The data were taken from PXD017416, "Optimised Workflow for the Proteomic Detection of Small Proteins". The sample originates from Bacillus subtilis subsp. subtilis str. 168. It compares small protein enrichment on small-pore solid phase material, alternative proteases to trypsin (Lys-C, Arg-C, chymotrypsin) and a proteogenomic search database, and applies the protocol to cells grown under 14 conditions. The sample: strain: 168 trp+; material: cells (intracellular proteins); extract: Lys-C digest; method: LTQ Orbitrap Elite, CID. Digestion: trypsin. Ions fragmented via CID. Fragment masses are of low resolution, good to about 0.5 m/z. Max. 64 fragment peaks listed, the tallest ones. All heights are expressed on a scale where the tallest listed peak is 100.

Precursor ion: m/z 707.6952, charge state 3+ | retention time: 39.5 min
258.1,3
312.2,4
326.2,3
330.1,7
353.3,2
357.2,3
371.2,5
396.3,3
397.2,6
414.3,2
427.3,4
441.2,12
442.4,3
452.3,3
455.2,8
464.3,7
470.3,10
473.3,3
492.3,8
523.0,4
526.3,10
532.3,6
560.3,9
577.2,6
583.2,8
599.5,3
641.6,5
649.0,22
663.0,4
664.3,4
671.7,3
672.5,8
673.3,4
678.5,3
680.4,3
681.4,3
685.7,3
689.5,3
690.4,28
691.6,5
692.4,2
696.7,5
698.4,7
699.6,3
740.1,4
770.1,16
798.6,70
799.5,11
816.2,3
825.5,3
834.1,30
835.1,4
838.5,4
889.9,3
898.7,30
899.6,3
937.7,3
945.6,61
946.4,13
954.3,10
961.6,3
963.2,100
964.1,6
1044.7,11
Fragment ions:
649.0 y11 2+
770.1 y13 2+
798.6 y14 2+
834.1 y15 2+
898.7 y16 2+
963.2 y17 2+
326.2 b3
455.2 b4
526.3 b5
583.2 b6
825.5 b8
357.2 y3-H2O
560.3 b11-H2O 2+ or b11-NH3 2+
954.3 y17-H2O 2+ or y17-NH3 2+
Interpretation: [Delta:H(2)C(2)]-AVEEAGIEPVDRPEIDVEK
Posterior probability: 40%
Not ruled out: other (confidence 60%)
Observed mass: 2120.064 Da